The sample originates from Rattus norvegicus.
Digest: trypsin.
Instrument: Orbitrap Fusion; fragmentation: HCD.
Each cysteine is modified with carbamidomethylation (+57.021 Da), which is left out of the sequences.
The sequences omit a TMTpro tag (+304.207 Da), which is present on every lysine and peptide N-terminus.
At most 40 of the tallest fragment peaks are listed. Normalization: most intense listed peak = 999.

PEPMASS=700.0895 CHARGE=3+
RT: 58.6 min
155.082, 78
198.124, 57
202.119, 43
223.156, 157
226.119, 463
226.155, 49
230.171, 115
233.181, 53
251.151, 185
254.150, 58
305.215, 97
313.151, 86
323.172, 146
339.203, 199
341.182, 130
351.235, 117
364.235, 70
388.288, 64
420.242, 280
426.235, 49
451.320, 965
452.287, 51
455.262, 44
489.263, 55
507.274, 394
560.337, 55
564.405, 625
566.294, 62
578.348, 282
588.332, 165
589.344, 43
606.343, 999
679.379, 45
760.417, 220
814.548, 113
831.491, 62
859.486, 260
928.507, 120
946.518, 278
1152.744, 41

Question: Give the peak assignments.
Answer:
- 451.32: y1 +K
- 564.41: y2 +I
- 351.24: y3++ +H
- 814.55: y4 +L
- 1152.74: y7 +PQL
- 420.24: b1 +D
- 507.27: b2 +S
- 606.34: b3 +V
- 760.42: b5 +PG
- 859.49: b6 +V
- 946.52: b7 +S
- 489.26: b2-H2O
- 588.33: b3-H2O
- 928.51: b7-H2O
- 578.35: a3
- 831.49: a6
- 155.08: internal PG
- 198.12: internal PQ-CO
- 223.16: internal LH-CO
- 226.12: internal PQ
- 251.15: internal LH
- 254.15: internal VPG
- 313.15: internal SPQ
- 339.20: internal PQL
- 341.18: internal SVPG
- 364.24: internal LLH
- 426.24: internal SPQL
- 452.29: internal PQLL
- 566.29: internal PGVSPQ
- 589.34: internal PQLLH
- 305.22: whole tag

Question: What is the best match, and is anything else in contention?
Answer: DSVPGVSPQLLHIK
Probability: 0.99
Also possible: none

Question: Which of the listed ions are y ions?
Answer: y1, y2, y3, y4 and y7.

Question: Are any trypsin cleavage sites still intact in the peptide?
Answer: The peptide contains none.

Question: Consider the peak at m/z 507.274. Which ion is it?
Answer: m/z 507.274 corresponds to b2, i.e. the first 2 residues (DS), charge 1+.

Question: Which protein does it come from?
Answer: Phosphoinositide phospholipase C (Plcl2, F1M324), residues 747 to 760.